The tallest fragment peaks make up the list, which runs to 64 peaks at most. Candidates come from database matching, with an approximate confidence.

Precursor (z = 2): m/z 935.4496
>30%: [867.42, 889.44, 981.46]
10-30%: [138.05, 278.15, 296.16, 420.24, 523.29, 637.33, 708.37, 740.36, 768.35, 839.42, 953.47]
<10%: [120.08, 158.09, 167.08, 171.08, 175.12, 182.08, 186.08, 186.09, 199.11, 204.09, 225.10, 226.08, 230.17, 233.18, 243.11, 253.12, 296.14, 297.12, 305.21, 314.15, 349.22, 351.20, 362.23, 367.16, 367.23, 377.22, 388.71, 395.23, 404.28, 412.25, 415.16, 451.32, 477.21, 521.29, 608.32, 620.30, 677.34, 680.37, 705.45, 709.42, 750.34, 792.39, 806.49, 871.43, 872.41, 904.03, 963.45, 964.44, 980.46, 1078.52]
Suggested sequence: (+304.21)-DTSC(+57.02)VNPPTVQNAY (very high, 99%)
Elemental formula: C73[13C]7H125N19[15N]2O28S; Theoretical neutral mass: 1868.8899 Da; Explained intensity: 72%; Protein: Complement factor H (CFH, P08603); Protein's organism: Homo sapiens; Residues whose order the peaks leave open: P8-Q11
Ions assigned: {"981.46": "b6", "889.44": "y8", "867.42": "b5", "768.35": "b4", "953.47": "a6", "839.42": "a5", "523.29": "int. PPTVQ", "740.36": "a4", "278.15": "int. PPT-H2O", "296.16": "int. PPT", "420.24": "b1", "637.33": "int. PPTVQN", "608.32": "b3", "395.23": "int. PPTV", "872.41": "y8-NH3", "158.09": "int. NA-CO", "871.43": "y8-H2O", "305.21": "tag ion", "186.09": "int. NA", "243.11": "int. QN", "964.44": "b6-NH3", "477.21": "y4-H2O", "963.45": "b6-H2O", "253.12": "y2", "521.29": "b2", "1078.52": "b7", "314.15": "int. QNA", "182.08": "y1", "792.39": "y7", "750.34": "b4-H2O", "367.16": "y3", "199.11": "int. PT"}

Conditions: Taxonomy: Homo sapiens. Cleaved with trypsin. Fragmentation: HCD; instrument: Orbitrap Exploris 480.